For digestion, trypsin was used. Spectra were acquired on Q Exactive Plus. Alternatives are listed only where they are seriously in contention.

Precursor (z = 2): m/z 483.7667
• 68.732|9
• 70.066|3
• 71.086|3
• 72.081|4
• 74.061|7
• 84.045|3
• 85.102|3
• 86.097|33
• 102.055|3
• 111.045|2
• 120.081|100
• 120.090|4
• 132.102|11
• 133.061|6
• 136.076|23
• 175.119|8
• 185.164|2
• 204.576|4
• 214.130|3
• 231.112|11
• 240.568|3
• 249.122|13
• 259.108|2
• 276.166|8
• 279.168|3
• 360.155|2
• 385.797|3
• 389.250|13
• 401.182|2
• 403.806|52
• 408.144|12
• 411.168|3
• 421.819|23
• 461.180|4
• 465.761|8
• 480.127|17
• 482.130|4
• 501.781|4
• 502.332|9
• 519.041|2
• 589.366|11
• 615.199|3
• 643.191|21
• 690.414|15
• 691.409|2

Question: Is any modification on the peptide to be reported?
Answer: No reportable modification.

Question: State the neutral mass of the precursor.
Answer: 965.519 Da, which is the difference m/z − 1.00728 multiplied by 2.

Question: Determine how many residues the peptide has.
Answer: Peptide length = 8 residues.

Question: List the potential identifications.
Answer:
- EFTSLLTR (secure)

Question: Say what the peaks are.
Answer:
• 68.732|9 [?]
• 70.066|3 [?]
• 71.086|3 [?]
• 72.081|4 [?]
• 74.061|7 [imm T]
• 84.045|3 [imm E-H2O]
• 85.102|3 [?]
• 86.097|33 [imm L/I]
• 102.055|3 [a1]
• 111.045|2 [?]
• 120.081|100 [imm F]
• 120.090|4 [?]
• 132.102|11 [?]
• 133.061|6 [?]
• 136.076|23 [?]
• 175.119|8 [y1]
• 185.164|2 [?]
• 204.576|4 [?]
• 214.130|3 [?]
• 231.112|11 [?]
• 240.568|3 [?]
• 249.122|13 [a2]
• 259.108|2 [b2-H2O]
• 276.166|8 [y2]
• 279.168|3 [?]
• 360.155|2 [b3-H2O]
• 385.797|3 [?]
• 389.250|13 [y3]
• 401.182|2 [?]
• 403.806|52 [?]
• 408.144|12 [?]
• 411.168|3 [?]
• 421.819|23 [?]
• 461.180|4 [?]
• 465.761|8 [?]
• 480.127|17 [?]
• 482.130|4 [?]
• 501.781|4 [?]
• 502.332|9 [y4]
• 519.041|2 [?]
• 589.366|11 [y5]
• 615.199|3 [?]
• 643.191|21 [?]
• 690.414|15 [y6]
• 691.409|2 [?]

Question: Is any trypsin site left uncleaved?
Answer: Count: 0.